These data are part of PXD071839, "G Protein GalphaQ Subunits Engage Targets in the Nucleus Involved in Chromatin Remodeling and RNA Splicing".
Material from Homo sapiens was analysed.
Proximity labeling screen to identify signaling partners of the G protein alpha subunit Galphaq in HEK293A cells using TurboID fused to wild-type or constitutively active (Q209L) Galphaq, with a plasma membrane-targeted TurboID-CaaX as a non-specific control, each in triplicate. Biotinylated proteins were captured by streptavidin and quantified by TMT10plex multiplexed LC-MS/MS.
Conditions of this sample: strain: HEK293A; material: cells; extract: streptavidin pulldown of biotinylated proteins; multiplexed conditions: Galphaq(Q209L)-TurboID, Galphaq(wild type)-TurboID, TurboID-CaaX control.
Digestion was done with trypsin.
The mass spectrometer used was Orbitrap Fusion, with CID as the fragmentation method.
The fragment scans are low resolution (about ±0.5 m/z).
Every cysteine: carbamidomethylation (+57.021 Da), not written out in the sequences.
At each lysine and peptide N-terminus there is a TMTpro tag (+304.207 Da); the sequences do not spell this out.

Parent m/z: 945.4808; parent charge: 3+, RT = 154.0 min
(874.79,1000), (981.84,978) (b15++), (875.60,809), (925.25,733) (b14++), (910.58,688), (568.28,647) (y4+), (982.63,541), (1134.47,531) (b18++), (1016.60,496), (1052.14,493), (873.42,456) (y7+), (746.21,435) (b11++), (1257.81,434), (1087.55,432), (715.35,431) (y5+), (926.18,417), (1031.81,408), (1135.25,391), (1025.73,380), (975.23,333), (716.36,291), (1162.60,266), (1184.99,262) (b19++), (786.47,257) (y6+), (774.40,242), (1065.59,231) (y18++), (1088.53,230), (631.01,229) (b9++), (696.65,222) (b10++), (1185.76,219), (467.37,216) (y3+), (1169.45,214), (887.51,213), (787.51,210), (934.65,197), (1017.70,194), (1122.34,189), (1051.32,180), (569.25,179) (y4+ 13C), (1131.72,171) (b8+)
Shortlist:
#1 ISAEVEVVEMVENDISAFTYER	0.90
Modified residues: only the fixed ones
Molecular formula: C118[13C]7H197N27[15N]2O43S
Precursor error: +6.7 ppm
Cleavages seen: 11 of 21
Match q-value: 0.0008
Protein: Solute carrier family 12 member 7 (SLC12A7, Q9Y666)
Location: 904-925
Observed mass: 2833.421 Da
Residues the ladder does not order: I1-E4, V5-V8, E12-D14, Y20-R22